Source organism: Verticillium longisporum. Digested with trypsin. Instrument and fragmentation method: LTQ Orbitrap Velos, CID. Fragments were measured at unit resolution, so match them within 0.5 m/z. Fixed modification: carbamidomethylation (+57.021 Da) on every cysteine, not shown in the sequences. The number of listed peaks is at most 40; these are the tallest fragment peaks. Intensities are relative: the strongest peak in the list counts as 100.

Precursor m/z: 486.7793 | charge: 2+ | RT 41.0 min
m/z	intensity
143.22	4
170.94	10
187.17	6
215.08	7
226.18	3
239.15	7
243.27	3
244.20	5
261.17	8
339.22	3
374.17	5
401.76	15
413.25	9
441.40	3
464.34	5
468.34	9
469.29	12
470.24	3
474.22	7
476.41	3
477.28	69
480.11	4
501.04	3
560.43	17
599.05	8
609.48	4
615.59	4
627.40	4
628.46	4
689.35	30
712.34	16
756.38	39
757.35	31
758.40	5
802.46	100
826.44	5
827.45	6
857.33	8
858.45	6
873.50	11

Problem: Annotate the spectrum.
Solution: 143.22 -> a2, 170.94 -> b2, 244.20 -> y2-NH3, 261.17 -> y2, 374.17 -> y3, 401.76 -> y6^2, 413.25 -> b4, 477.28 -> precursor-H2O^2, 560.43 -> y4, 689.35 -> y5, 712.34 -> b6, 802.46 -> y6, 826.44 -> b7, 873.50 -> y7

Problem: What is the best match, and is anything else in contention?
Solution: VALEWLNK
Confidence: firm, 99%
Other candidates: none close

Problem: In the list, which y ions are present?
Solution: y2, y3, y4, y5, y6 and y7.